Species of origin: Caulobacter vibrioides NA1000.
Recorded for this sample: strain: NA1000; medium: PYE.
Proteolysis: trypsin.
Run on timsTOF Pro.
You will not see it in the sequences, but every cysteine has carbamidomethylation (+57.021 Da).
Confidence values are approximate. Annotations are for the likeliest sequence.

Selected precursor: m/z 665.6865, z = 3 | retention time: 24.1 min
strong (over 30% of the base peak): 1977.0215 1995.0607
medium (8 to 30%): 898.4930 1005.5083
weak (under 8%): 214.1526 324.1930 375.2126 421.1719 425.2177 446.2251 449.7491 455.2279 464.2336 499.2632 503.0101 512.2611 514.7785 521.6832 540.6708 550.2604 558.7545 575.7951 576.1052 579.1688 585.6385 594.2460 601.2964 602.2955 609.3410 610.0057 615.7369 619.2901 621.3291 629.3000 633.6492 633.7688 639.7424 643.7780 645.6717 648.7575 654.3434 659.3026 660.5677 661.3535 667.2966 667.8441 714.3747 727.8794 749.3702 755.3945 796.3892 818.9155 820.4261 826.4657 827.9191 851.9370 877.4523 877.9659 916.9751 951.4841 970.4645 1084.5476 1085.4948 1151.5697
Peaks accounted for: y4 = 464.2336 | y5 = 601.2964 | y6 = 714.3747 | y8 = 898.4930 | y8^2 = 449.7491 | y10 = 1084.5476 | y13^2 = 727.8794 | y15^2 = 827.9191 | y16^2 = 877.4523 | y4-H2O = 446.2251 | y15-H2O^2 = 818.9155 | b3-NH3 = 324.1930 | b9-NH3 = 951.4841 | b11-NH3 = 1151.5697 | b11-H2O^2 = 575.7951 | b16-NH3^2 = 851.9370 | a2 = 214.1526
Candidates, best first:
1. QLVEAKNQGEAILHSTEK (probable, 90%)
Elemental formula: C85H143N25O30
Calculated monoisotopic mass: 1994.0433 Da
Precursor mass error: -2.8 ppm
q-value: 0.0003
Protein's organism: Caulobacter vibrioides
Order not fixed by the main ion series: Q1-L2, E4-A5, K6-Q8, G9-E10, A11-I12, S15-K18